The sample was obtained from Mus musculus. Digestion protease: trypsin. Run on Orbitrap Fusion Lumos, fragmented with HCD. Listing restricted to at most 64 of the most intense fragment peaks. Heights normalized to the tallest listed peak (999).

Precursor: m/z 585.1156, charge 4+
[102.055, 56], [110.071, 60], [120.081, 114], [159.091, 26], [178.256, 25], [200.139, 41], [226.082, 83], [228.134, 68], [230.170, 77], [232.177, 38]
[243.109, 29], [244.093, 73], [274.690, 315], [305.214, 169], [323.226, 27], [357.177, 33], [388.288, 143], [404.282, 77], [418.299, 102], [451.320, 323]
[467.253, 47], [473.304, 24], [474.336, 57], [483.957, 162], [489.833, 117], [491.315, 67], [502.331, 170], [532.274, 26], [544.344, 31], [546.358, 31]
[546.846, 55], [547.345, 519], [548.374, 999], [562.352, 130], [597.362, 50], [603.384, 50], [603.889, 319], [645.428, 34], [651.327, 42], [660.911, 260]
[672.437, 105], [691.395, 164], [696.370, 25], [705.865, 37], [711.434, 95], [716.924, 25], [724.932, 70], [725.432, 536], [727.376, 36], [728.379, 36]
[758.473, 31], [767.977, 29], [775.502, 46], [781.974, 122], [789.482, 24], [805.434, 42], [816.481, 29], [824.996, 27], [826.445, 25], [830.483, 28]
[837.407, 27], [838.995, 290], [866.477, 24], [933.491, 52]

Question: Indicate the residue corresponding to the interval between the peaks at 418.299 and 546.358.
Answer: A gap of 128.059 fits glutamine (Q), residue mass 128.059.

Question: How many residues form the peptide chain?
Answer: Residues: 12.

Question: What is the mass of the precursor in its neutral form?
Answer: 2336.433 Da [(m/z − 1.00728) × 4].

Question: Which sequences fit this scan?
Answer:
#1 [TMTpro]-IQK[TMTpro]DINELNLPK[TMTpro]	0.99

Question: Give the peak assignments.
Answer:
- 451.320: y1
- 548.374: y2
- 274.690: y2^2+
- 775.502: y4
- 418.299: b1
- 546.358: b2
- 489.833: b3^2+
- 547.345: b4^2+
- 603.889: b5^2+
- 660.911: b6^2+
- 725.432: b7^2+
- 781.974: b8^2+
- 838.995: b9^2+
- 758.473: y4-NH3
- 716.924: b7-NH3^2+
- 830.483: b9-NH3^2+
- 200.139: internal IN-CO
- 226.082: internal NE-H2O
- 228.134: internal IN
- 244.093: internal NE
- 357.177: internal INE
- 789.482: internal QK[TMTpro]DI
- 102.055: E immonium
- 305.214: intact tag

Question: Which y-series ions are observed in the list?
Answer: y1, y2 and y4.

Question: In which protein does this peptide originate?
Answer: NEDD8-conjugating enzyme Ubc12 (Ube2m, P61082), residues 34 to 45.

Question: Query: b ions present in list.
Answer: b1, b2, b3, b4, b5, b6, b7, b8 and b9.

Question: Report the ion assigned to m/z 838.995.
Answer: The signal at m/z 838.995 corresponds to b9^2+, namely the first 9 residues (IQKDINELN), charge 2+.